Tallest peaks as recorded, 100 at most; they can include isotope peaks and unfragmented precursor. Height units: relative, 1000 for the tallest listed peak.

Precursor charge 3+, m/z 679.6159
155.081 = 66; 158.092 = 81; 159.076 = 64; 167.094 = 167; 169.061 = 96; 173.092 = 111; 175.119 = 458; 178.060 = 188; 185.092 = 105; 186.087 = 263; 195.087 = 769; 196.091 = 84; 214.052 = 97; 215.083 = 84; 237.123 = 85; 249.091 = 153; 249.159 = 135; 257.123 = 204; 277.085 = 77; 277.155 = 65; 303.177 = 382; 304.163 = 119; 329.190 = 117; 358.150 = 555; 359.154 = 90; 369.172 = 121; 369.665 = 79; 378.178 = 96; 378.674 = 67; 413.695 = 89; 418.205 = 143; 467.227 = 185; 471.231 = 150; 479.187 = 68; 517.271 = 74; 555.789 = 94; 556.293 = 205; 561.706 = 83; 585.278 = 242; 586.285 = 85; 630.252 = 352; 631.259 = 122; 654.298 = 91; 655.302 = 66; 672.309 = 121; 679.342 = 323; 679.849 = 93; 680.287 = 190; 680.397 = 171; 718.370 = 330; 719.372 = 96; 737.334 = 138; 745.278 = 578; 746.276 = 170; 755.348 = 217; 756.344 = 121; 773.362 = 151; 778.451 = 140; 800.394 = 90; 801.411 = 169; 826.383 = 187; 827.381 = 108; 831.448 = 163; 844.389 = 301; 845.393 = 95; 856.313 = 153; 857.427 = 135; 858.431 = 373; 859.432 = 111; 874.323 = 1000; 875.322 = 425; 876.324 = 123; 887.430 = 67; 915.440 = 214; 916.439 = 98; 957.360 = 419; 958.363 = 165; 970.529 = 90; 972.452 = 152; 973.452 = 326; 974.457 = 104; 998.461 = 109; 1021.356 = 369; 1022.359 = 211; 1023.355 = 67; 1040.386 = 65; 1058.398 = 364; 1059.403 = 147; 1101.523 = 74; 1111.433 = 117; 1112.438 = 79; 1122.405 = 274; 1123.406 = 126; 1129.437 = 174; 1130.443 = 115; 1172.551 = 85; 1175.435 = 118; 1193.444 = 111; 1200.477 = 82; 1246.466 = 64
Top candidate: GHYLNSTAATM[+15.9949]EDM[+31.9898]YER, probable, 90%
Modified residues: oxidation on M11 and dioxidation on M14; Monoisotopic mass: 2035.8252 Da; Precursor mass error: +0.4 ppm; Matched intensity: 63%; Backbone bonds with an ion: 15 of 16; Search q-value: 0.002; Precursor neutral mass: 2035.826 Da; Order not fixed by the main ion series: G1-H2
Identified fragments: 155.081 -> internal TA-H2O, 158.092 -> y1-NH3, 167.094 -> a2, 173.092 -> internal TA, 175.119 -> y1, 195.087 -> b2, 196.091 -> b2 M+1, 249.091 -> internal TM[+15.9949], 249.159 -> internal YL-CO, 277.085 -> internal M[+15.9949]E, 277.155 -> internal YL, 304.163 -> y2, 358.150 -> b3, 359.154 -> b3 M+1, 378.178 -> b7-H2O^2+, 378.674 -> b7-NH3^2+, 413.695 -> b8-H2O^2+, 467.227 -> y3, 471.231 -> b4, 561.706 -> y8^2+, 585.278 -> b5, 586.285 -> b5 M+1, 630.252 -> y4, 631.259 -> y4 M+1, 654.298 -> b6-H2O, 655.302 -> b6-H2O M+1, 672.309 -> b6, 745.278 -> y5, 746.276 -> y5 M+1, 755.348 -> b7-H2O, 756.344 -> b7-H2O M+1, 773.362 -> b7, 826.383 -> b8-H2O, 827.381 -> b8-H2O M+1, 844.389 -> b8, 845.393 -> b8 M+1, 856.313 -> y6-H2O, 874.323 -> y6, 875.322 -> y6 M+1, 876.324 -> y6 M+2, 887.430 -> a9, 915.440 -> b9, 916.439 -> b9 M+1, 957.360 -> y7-CH4SO, 958.363 -> y7-CH4SO M+1, 998.461 -> b10-H2O, 1021.356 -> y7, 1022.359 -> y7 M+1, 1023.355 -> y7 M+2, 1122.405 -> y8, 1123.406 -> y8 M+1, 1129.437 -> y9-CH4SO, 1130.443 -> y9-CH4SO M+1, 1175.435 -> y9-H2O, 1193.444 -> y9, 1200.477 -> y10-CH4SO, 1246.466 -> y10-H2O

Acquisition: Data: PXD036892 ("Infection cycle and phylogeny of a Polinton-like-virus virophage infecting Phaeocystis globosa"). Digested with trypsin. Spectra were acquired by HCD fragmentation.